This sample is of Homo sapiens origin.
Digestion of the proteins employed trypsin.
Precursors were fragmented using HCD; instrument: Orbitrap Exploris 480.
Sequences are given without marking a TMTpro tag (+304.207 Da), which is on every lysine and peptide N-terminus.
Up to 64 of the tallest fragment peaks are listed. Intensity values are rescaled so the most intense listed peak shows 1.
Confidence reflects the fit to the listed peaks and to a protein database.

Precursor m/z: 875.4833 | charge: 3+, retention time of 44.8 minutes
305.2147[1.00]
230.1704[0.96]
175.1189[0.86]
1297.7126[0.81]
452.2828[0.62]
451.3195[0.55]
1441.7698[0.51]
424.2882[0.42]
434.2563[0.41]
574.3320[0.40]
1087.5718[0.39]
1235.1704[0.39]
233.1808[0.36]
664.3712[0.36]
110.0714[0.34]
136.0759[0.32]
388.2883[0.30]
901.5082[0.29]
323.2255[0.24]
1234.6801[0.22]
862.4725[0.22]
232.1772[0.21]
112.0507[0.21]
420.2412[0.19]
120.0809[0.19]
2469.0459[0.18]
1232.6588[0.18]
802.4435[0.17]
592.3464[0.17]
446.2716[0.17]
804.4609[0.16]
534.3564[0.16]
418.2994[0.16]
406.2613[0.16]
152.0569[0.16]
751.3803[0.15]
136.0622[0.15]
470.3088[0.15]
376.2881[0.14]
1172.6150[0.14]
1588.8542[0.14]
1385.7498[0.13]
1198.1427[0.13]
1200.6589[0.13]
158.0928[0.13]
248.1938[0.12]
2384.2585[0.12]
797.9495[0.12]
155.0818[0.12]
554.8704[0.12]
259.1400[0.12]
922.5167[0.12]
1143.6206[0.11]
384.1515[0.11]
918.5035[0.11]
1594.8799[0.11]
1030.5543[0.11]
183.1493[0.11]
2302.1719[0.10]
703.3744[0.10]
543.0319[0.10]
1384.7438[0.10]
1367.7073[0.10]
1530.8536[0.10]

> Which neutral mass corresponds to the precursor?
2623.428 Da [(m/z − 1.00728) × 3].

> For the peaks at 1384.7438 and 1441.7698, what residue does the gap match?
That is a gap of 57.0260, so it matches glycine (G) (residue mass 57.0215).

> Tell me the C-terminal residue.
R = arginine.

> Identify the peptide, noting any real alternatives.
1. ESTEKGSPLGEVVEQGITR 99%

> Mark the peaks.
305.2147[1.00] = tag ion
230.1704[0.96] = none
175.1189[0.86] = y1
1297.7126[0.81] = y12
452.2828[0.62] = none
451.3195[0.55] = none
1441.7698[0.51] = y14
424.2882[0.42] = none
434.2563[0.41] = b1
574.3320[0.40] = y5
1087.5718[0.39] = y10
1235.1704[0.39] = none
233.1808[0.36] = none
664.3712[0.36] = b7++
110.0714[0.34] = none
136.0759[0.32] = none
388.2883[0.30] = none
901.5082[0.29] = y8
323.2255[0.24] = none
1234.6801[0.22] = none
862.4725[0.22] = b11++
232.1772[0.21] = none
112.0507[0.21] = none
420.2412[0.19] = none
120.0809[0.19] = none
2469.0459[0.18] = none
1232.6588[0.18] = none
802.4435[0.17] = y7
592.3464[0.17] = b5++
446.2716[0.17] = y4
804.4609[0.16] = none
534.3564[0.16] = none
418.2994[0.16] = none
406.2613[0.16] = a1
152.0569[0.16] = none
751.3803[0.15] = b4
136.0622[0.15] = none
470.3088[0.15] = none
376.2881[0.14] = none
1172.6150[0.14] = none
1588.8542[0.14] = none
1385.7498[0.13] = y13 13C
1198.1427[0.13] = none
1200.6589[0.13] = y11
158.0928[0.13] = y1-NH3
248.1938[0.12] = none
2384.2585[0.12] = none
797.9495[0.12] = b10++
155.0818[0.12] = none
554.8704[0.12] = none
259.1400[0.12] = y2-NH3
922.5167[0.12] = none
1143.6206[0.11] = none
384.1515[0.11] = none
918.5035[0.11] = none
1594.8799[0.11] = b10
1030.5543[0.11] = y9
183.1493[0.11] = none
2302.1719[0.10] = none
703.3744[0.10] = y6
543.0319[0.10] = none
1384.7438[0.10] = y13
1367.7073[0.10] = y13-NH3
1530.8536[0.10] = none

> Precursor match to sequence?
Against the calculated m/z of 875.4844, the error is -1.3 ppm.

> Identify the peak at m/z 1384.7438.
mz=1384.7438; ion=y13; description=the last 13 residues (SPLGEVVEQGITR), charge 1+